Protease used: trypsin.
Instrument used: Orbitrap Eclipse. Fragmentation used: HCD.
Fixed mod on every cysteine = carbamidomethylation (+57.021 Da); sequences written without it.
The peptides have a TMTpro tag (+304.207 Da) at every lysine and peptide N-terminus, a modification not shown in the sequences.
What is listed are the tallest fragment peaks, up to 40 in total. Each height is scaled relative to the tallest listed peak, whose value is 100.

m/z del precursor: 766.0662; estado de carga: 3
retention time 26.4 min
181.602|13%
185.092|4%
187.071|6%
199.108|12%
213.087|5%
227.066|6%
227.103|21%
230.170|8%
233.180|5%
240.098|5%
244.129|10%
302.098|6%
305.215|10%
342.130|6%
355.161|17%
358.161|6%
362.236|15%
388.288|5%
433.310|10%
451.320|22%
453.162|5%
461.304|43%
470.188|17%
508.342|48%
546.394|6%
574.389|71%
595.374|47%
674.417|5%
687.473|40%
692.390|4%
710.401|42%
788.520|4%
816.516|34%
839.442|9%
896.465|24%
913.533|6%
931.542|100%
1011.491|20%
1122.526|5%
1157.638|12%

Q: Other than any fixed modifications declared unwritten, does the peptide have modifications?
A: No modification to report.

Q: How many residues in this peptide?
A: Length: 16 residues.

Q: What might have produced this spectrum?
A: GVLLEDPEQDGEDSGK
Probability correct: 0.99
Not ruled out: none in contention

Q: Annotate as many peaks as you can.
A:
| m/z | ion |
|---|---|
| 451.320 | y1 +K |
| 508.342 | y2 +G |
| 595.374 | y3 +S |
| 710.401 | y4 +D |
| 839.442 | y5 +E |
| 896.465 | y6 +G |
| 1011.491 | y7 +D |
| 362.236 | b1 +G |
| 461.304 | b2 +V |
| 574.389 | b3 +L |
| 687.473 | b4 +L |
| 816.516 | b5 +E |
| 931.542 | b6 +D |
| 1157.638 | b8 +PE |
| 692.390 | y4-H2O |
| 1122.526 | y8-NH3 |
| 913.533 | b6-H2O |
| 433.310 | a2 |
| 546.394 | a3 |
| 788.520 | a5 |
| 185.092 | int(DP-CO) |
| 187.071 | int(GE) |
| 199.108 | int(PE-CO) |
| 213.087 | int(DP) |
| 227.103 | int(PE) |
| 302.098 | int(DGE) |
| 342.130 | int(EDP) |
| 355.161 | int(PEQ) |
| 358.161 | int(LED) |
| 470.188 | int(DPEQ) |
| 305.215 | whole tag |

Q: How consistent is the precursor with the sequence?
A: The computed m/z is 766.0649; the error is therefore +1.8 ppm.

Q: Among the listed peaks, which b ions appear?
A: b1, b2, b3, b4, b5, b6 and b8.

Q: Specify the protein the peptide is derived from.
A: Phosphatase and actin regulator 4 (Phactr4, Q501J7), residues 82 to 97.

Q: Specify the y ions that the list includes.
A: y1, y2, y3, y4, y5, y6 and y7.